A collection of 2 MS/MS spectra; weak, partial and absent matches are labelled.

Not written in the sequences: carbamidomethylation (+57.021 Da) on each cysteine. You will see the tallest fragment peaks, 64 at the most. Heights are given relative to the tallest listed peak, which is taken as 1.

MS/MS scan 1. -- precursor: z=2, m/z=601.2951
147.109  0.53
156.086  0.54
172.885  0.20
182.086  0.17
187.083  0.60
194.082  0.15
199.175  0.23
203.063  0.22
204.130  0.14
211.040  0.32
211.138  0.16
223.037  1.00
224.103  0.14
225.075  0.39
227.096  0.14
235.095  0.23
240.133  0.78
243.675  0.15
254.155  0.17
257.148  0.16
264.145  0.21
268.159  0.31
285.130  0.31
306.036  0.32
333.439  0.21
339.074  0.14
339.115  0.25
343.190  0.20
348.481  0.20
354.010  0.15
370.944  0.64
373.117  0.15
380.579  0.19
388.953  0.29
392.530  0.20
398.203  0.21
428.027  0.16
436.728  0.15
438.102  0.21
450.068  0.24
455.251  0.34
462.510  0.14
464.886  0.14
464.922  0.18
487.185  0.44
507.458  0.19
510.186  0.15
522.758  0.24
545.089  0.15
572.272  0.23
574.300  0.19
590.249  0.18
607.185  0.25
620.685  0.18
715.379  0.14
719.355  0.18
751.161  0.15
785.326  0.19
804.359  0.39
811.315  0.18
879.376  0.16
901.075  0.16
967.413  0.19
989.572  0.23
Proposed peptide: SDFHLFGPPGK [fairly confident]
Chemical formula: C57H80N14O15
Theoretical neutral mass: 1200.5928 Da
Precursor error: -14.2 ppm
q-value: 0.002
Measured neutral mass: 1200.576 Da
Labelled peaks:
147.109,y1
204.130,y2
455.251,y5
203.063,b2
487.185,b4
804.359,b7

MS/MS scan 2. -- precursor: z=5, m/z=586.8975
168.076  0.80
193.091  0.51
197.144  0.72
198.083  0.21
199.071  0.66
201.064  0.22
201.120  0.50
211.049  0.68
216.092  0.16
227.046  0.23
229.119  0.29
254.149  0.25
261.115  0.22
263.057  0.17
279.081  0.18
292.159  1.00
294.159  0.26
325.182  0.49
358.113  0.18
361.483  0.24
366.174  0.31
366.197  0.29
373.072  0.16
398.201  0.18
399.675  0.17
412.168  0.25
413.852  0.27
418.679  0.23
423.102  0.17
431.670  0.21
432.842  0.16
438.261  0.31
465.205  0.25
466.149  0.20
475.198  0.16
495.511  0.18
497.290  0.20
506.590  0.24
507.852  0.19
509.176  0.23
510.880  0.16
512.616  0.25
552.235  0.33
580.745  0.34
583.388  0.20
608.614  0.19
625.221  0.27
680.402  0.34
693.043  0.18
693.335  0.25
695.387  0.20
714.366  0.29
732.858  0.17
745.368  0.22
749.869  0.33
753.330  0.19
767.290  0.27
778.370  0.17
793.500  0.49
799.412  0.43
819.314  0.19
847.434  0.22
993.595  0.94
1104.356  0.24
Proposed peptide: unidentified
Measured neutral mass: 2929.451 Da

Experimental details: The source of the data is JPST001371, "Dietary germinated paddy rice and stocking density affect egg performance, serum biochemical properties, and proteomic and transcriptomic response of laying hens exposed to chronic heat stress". Derived from Gallus gallus. Enzymatic digestion was performed using trypsin.